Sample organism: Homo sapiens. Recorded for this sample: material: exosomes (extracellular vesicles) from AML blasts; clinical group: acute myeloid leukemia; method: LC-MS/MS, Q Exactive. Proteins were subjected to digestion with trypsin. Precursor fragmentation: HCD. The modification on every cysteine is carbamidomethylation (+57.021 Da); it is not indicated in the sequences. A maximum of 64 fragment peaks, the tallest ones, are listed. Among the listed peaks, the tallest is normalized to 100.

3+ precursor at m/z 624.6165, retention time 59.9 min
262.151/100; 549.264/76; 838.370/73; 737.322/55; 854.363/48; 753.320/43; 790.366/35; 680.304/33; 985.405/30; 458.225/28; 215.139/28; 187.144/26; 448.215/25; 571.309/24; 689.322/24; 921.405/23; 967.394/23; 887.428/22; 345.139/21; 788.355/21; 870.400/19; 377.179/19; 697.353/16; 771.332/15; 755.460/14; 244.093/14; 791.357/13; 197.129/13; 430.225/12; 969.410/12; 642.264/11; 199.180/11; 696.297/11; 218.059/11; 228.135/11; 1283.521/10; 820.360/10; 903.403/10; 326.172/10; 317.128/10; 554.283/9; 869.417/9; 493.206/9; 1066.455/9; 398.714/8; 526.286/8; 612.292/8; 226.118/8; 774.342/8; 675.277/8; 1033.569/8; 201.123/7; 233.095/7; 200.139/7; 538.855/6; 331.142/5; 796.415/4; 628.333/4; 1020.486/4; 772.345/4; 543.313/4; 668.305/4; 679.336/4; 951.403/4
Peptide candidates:
1. ITENIGCVM(+15.99)TGMTADSR, 95%
Modified residues: oxidation on M9
Calculated mass: 1870.8223 Da
Matched intensity: 71%
Bonds covered: 13 of 16
Source protein: Proteasome subunit alpha type-6 (PSMA6, P60900)
Order taken from the database: I1-T2, E3-N4, S16-R17
Ion assignments: y2 262.151; y3 377.179; y4 448.215; y5 549.264; y6 680.304; y7 737.322; y8 838.370; y9 985.405; y9++ 493.206; b2 215.139; b4 458.225; b5 571.309; b6 628.333; b7 788.355; b8 887.428; y8-H2O 820.360; y9-CH4SO 921.405; y9-H2O 967.394; y10-H2O 1066.455; y12-H2O 1283.521; y12-H2O++ 642.264; b2-H2O 197.129; b3-H2O 326.172; b5-NH3 554.283; b7-NH3 771.332; b8-H2O 869.417; b8-NH3 870.400; a2 187.144; a5 543.313; NI-CO internal 200.139; GC internal 218.059; NI internal 228.135; MT internal 233.095; EN internal 244.093; GCV internal 317.128; IGC internal 331.142; TEN internal 345.139